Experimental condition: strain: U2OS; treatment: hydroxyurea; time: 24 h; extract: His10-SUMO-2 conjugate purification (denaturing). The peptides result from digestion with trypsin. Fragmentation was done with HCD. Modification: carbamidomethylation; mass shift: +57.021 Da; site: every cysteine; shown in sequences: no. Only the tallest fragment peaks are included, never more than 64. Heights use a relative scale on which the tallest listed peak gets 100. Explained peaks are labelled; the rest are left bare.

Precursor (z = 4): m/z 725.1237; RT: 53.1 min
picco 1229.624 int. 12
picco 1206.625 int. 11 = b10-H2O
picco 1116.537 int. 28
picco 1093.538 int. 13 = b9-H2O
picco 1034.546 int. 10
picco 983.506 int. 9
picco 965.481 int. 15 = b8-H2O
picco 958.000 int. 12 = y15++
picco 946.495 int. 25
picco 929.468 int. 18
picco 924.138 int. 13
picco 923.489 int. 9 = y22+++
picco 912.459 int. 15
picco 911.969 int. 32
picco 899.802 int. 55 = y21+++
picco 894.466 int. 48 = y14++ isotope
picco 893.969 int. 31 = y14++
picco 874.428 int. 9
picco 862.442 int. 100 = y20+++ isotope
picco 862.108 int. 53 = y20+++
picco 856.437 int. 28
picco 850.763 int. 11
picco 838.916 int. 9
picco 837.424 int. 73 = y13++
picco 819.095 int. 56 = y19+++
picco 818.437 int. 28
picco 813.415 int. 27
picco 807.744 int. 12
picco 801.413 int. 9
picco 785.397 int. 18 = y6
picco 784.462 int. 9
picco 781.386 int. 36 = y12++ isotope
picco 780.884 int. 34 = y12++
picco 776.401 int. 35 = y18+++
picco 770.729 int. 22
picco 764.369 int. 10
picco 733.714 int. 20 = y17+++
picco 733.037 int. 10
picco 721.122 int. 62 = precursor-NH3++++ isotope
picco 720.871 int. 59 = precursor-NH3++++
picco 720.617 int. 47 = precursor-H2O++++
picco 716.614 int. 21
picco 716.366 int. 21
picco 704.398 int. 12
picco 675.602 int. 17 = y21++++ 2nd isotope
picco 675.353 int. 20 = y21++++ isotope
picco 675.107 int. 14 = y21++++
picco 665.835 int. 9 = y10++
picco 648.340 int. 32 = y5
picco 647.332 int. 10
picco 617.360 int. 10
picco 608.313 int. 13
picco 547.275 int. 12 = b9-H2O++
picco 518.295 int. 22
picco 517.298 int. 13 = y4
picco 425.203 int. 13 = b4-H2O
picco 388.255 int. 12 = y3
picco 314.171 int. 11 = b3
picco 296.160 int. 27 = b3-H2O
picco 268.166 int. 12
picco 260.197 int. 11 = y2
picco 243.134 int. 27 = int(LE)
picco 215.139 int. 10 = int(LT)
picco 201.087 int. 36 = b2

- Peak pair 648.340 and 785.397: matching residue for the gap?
  A residue mass of 137.059, that of histidine (H), matches the observed gap of 137.057.

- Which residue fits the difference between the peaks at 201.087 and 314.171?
  With a residue mass of 113.084, leucine or isoleucine (L/I) matches the gap of 113.084.

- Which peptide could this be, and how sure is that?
  EALEQQRQQLLTERQNFHMEQLK, probability 99%